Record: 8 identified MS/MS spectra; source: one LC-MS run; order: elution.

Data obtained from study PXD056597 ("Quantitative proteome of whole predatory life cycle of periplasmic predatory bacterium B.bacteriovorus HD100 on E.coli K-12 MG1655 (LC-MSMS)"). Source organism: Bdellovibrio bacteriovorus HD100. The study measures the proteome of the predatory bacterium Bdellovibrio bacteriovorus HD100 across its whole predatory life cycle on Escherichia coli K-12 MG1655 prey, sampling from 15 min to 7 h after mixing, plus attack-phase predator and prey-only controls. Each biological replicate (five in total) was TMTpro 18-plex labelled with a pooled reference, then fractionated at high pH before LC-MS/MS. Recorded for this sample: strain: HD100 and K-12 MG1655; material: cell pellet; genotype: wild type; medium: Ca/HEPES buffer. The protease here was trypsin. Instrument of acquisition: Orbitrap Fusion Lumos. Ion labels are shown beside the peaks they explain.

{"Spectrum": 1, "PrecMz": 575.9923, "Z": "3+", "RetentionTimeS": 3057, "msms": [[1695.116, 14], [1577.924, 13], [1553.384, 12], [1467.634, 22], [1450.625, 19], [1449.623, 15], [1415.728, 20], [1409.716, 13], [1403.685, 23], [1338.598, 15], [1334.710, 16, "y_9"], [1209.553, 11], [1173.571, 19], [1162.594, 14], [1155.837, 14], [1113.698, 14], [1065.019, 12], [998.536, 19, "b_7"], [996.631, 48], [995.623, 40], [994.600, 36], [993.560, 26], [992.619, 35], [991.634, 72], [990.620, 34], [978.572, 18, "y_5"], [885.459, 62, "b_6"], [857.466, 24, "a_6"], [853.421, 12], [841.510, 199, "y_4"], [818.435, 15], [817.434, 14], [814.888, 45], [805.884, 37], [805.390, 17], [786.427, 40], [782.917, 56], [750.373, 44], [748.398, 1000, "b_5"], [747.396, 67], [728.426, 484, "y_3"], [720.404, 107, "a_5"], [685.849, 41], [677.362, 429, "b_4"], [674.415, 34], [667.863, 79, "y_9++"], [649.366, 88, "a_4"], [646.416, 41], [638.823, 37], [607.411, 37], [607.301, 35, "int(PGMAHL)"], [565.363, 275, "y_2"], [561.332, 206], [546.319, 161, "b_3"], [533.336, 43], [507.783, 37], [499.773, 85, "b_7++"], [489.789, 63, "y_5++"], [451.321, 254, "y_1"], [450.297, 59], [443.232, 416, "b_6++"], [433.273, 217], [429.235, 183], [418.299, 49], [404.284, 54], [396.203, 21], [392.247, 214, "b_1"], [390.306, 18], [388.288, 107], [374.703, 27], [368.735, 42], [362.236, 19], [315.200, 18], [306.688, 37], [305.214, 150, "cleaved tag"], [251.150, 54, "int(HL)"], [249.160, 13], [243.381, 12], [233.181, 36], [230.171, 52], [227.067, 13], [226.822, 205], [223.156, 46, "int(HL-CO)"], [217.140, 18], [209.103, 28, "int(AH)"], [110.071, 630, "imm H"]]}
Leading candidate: (tmtpro)-SPGMAHLYNK(tmtpro), probability 0.99
Mods: a TMTpro tag on the N-terminus and a TMTpro tag on K10
Molecular formula: C65[13C]14H126N16[15N]4O20S
Monoisotopic mass: 1724.9529 Da
Precursor neutral mass: 1724.955 Da
Order taken from the database: P2-G3

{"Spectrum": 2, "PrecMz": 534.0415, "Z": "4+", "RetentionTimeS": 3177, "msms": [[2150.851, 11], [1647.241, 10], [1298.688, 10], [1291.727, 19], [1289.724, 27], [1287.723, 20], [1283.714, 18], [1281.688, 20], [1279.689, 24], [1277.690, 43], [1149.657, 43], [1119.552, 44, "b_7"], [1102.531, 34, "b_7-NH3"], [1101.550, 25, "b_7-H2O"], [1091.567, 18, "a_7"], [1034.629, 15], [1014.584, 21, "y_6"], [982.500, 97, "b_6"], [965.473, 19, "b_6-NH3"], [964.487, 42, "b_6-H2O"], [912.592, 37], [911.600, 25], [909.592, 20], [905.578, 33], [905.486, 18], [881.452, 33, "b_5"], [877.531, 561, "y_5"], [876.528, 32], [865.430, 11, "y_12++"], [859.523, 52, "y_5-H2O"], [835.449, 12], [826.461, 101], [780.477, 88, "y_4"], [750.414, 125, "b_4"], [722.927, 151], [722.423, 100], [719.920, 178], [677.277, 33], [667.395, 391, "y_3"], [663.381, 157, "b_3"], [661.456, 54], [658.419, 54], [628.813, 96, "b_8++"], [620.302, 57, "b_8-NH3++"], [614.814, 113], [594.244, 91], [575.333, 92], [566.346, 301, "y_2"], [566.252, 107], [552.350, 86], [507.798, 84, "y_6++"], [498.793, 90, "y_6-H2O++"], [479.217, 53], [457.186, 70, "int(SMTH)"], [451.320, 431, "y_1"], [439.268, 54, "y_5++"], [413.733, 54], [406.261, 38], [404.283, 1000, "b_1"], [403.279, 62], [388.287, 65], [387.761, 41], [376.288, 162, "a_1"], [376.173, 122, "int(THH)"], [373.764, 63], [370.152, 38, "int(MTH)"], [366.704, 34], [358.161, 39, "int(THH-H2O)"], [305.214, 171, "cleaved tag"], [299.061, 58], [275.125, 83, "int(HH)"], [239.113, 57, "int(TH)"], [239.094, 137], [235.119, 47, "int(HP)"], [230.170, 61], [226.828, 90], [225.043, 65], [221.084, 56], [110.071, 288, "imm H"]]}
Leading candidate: (tmtpro)-VMQSMTHHPLTDK(tmtpro), probability 0.99
Mods: a TMTpro tag on the N-terminus and a TMTpro tag on K13
Molecular formula: C80[13C]14H155N21[15N]4O26S2
Monoisotopic mass: 2132.1368 Da
Precursor neutral mass: 2132.137 Da
Order taken from the database: M2-Q3

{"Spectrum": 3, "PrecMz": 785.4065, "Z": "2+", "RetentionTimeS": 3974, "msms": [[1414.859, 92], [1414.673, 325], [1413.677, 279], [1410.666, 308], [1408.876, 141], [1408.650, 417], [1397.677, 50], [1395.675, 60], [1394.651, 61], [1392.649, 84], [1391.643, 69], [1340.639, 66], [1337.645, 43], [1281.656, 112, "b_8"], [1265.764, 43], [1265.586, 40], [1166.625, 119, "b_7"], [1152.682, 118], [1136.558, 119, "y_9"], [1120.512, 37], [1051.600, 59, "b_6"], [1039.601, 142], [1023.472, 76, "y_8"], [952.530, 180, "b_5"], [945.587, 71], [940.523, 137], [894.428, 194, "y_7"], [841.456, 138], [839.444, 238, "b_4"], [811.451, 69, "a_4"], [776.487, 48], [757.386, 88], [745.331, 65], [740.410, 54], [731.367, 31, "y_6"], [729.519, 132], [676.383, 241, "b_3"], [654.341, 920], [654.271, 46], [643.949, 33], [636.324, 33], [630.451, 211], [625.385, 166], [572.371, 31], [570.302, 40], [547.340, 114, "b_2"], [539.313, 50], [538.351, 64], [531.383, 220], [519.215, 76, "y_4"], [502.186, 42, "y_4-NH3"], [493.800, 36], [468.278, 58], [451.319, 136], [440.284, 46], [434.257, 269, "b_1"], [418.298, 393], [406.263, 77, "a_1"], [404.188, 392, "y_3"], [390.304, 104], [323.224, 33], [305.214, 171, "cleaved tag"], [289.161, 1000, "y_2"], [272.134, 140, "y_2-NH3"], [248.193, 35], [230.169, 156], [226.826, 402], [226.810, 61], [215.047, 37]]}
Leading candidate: (tmtpro)-EIEYLVDDNR, probability 0.99
Mods: a TMTpro tag on the N-terminus
Molecular formula: C62[13C]7H109N15[15N]2O24
Monoisotopic mass: 1568.8007 Da
Precursor neutral mass: 1568.798 Da
Order taken from the database: N9-R10
Probably co-isolated: (tmtpro)-IIVVTDSSK(tmtpro)/2 at m/z 785.49, with y_1 at 451.319 | b_2 at 531.383 | y_2 at 538.351 | y_3 at 625.385 | b_3 at 630.451 | b_4 at 729.519 | y_4 at 740.410 | y_5 at 841.456 | y_6 at 940.523 | b_6 at 945.587 | y_7 at 1039.601 | y_8 at 1152.682

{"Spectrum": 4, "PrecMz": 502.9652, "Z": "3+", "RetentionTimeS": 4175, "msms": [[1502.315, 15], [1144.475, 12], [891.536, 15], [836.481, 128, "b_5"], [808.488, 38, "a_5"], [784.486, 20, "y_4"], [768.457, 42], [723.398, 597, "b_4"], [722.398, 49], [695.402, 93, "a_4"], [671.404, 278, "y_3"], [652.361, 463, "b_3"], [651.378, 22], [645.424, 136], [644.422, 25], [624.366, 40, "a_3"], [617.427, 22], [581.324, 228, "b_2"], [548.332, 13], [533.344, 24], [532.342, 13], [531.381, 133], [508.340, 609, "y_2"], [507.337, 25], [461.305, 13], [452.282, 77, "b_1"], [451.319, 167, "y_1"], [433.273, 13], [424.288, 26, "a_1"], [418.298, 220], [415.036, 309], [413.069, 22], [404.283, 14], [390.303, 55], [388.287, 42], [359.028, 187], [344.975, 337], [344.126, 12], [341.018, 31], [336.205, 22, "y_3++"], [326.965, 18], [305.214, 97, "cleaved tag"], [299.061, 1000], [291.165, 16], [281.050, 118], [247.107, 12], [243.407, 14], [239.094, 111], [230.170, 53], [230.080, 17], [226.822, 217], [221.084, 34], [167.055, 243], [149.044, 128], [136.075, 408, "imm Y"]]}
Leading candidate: (tmtpro)-FEAAIYGK(tmtpro), probability 0.99
Mods: a TMTpro tag on the N-terminus and a TMTpro tag on K8
Molecular formula: C59[13C]14H113N11[15N]4O18
Monoisotopic mass: 1505.8739 Da
Precursor neutral mass: 1505.874 Da
Order taken from the database: none

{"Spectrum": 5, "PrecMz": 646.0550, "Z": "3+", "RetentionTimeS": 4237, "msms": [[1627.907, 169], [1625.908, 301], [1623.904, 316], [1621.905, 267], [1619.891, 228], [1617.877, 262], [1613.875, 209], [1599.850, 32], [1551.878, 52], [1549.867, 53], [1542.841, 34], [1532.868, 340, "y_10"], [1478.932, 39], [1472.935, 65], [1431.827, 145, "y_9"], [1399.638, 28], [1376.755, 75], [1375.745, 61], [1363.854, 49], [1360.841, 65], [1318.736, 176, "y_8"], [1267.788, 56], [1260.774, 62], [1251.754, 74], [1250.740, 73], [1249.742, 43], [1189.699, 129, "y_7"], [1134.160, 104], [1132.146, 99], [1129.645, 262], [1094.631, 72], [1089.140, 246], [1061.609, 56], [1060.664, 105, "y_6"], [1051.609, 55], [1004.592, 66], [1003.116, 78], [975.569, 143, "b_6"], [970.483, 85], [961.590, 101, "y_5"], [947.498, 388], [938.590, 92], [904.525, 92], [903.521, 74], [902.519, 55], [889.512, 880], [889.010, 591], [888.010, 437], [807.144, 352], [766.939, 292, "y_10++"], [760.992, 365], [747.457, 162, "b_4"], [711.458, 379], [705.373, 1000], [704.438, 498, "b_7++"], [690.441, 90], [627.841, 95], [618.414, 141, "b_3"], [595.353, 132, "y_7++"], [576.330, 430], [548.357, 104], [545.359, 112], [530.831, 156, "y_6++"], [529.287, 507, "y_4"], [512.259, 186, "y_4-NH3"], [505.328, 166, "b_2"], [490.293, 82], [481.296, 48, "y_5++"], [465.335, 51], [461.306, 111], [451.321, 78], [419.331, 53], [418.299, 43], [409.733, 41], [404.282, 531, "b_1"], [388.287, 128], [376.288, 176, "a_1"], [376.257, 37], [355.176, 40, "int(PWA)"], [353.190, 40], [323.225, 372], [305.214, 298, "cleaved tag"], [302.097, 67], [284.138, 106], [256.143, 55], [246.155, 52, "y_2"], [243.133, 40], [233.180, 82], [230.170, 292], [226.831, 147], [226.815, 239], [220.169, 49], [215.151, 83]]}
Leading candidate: (tmtpro)-VTLEEVK(tmtpro)PWAR, probability 0.99
Mods: a TMTpro tag on the N-terminus and a TMTpro tag on K7
Molecular formula: C77[13C]14H148N18[15N]4O23
Monoisotopic mass: 1935.1439 Da
Precursor neutral mass: 1935.143 Da
Order taken from the database: P8-W9, A10-R11

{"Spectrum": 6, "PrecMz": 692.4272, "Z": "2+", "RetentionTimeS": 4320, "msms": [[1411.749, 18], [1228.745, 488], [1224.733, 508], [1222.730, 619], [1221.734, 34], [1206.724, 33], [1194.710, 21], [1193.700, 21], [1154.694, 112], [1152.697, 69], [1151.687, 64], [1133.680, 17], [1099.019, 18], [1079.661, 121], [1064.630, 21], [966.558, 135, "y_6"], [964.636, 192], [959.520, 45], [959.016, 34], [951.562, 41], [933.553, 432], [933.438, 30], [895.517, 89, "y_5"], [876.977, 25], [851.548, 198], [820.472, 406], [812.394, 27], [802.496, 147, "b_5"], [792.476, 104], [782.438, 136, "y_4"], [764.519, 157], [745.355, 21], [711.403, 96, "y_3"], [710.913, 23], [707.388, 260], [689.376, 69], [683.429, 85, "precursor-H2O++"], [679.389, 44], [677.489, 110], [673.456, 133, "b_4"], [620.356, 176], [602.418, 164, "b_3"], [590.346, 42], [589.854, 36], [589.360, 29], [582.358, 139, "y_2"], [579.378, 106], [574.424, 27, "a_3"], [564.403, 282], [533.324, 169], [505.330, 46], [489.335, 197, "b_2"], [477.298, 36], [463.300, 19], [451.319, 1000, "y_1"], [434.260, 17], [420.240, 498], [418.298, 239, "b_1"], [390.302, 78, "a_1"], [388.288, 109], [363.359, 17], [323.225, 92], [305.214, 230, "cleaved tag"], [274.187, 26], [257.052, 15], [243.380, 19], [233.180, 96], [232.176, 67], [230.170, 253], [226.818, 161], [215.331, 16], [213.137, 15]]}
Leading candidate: (tmtpro)-LALAEMK(tmtpro), probability 0.99
Mods: a TMTpro tag on the N-terminus and a TMTpro tag on K7
Molecular formula: C50[13C]14H112N10[15N]4O16S
Monoisotopic mass: 1382.8453 Da
Precursor neutral mass: 1382.840 Da
Order taken from the database: none

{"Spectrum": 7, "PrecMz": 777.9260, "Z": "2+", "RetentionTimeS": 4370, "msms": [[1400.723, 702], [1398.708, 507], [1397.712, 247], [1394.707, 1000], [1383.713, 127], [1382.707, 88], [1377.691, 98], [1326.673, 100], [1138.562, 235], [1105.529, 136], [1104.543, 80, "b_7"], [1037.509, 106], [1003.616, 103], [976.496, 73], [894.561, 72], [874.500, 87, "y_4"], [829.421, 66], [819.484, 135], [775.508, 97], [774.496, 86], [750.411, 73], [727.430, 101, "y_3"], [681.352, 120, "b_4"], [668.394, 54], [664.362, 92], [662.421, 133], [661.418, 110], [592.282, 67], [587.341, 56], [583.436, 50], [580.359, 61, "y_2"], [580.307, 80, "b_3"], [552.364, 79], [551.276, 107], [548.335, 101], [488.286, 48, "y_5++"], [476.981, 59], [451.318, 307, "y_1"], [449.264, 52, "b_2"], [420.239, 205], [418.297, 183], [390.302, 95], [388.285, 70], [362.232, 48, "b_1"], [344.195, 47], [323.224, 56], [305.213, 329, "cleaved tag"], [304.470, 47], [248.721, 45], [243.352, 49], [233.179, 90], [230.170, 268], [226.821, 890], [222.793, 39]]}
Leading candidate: (tmtpro)-GSMTFFEK(tmtpro), probability 0.90
Mods: a TMTpro tag on the N-terminus and a TMTpro tag on K8
Molecular formula: C59[13C]14H113N11[15N]4O19S
Monoisotopic mass: 1553.8409 Da
Precursor neutral mass: 1553.837 Da
Order taken from the database: none

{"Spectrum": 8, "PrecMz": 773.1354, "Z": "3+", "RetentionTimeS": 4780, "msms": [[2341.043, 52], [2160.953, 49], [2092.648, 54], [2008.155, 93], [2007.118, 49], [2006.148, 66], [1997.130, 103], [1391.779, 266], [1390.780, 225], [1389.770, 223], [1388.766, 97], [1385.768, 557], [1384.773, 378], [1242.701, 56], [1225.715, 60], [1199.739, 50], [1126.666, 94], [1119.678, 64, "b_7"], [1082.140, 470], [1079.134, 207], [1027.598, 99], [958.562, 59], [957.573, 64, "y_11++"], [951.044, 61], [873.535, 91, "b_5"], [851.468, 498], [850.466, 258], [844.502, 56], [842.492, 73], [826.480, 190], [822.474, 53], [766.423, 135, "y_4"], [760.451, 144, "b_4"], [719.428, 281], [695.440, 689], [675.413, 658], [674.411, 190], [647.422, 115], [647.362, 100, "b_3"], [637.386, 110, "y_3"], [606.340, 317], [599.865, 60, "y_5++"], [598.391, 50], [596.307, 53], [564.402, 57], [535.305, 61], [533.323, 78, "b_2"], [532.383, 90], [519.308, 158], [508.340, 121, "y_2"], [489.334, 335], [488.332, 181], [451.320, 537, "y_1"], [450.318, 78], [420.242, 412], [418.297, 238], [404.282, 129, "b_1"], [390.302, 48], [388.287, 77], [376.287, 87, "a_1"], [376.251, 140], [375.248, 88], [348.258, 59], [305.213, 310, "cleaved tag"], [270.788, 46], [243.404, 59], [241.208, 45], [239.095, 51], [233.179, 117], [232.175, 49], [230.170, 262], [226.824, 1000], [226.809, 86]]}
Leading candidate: (tmtpro)-VENLLFVK(tmtpro)EEGK(tmtpro), probability 0.90
Mods: a TMTpro tag on the N-terminus, a TMTpro tag on K8 and a TMTpro tag on K12
Molecular formula: C88[13C]21H180N18[15N]6O29
Monoisotopic mass: 2316.3875 Da
Precursor neutral mass: 2316.384 Da
Order taken from the database: F6-V7
Probably co-isolated: (tmtpro)-DVSIMPFK(tmtpro)/2 at m/z 772.95, with b_2 at 519.308 | y_2 at 598.391 | b_3 at 606.340 | y_3 at 695.440 | b_4 at 719.428 | y_4 at 826.480 | b_5 at 850.466